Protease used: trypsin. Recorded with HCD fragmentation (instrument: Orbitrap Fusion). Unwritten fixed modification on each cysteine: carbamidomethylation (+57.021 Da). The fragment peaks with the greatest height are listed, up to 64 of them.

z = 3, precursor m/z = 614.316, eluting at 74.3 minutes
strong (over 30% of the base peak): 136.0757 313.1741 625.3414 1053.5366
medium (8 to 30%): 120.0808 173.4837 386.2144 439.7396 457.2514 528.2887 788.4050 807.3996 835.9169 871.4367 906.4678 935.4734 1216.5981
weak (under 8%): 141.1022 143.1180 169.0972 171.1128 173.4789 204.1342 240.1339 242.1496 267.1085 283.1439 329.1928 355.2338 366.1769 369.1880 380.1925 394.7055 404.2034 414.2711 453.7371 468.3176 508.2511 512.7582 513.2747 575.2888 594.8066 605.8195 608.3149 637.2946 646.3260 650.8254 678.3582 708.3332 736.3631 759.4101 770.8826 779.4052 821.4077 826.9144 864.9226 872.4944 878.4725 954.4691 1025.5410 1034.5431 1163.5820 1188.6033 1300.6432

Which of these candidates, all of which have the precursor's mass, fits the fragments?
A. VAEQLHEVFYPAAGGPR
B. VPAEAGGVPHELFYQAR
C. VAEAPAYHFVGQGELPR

A, which is VAEQLHEVFYPAAGGPR. Matched b and y ions by option: 23 for A, 1 for B and 3 for C.

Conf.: 0.99
What each peak is: 329.19 y3; 386.21 y4; 457.25 y5; 528.29 y6; 625.34 y7; 313.17 y7(2+); 788.41 y8; 394.71 y8(2+); 935.47 y9; 1034.54 y10; 1163.58 y11; 1300.64 y12; 650.83 y12(2+); 835.92 y15(2+); 871.44 y16(2+); 171.11 b2; 678.36 b6; 807.40 b7; 404.20 b7(2+); 906.47 b8; 453.74 b8(2+); 1053.54 b9; 1216.60 b10; 369.19 y4-17; 826.91 y15-18(2+); 143.12 a2; 779.41 a7; 878.47 a8; 1025.54 a9; 1188.60 a10; 608.31 precursor-18(3+); 141.10 int. PA-28; 169.10 int. PA; 240.13 int. PAA; 242.15 int. QL; 267.11 int. HE; 366.18 int. HEV; 380.19 int. LHE; 508.25 int. EQLH; 120.08 imm F; 136.08 imm Y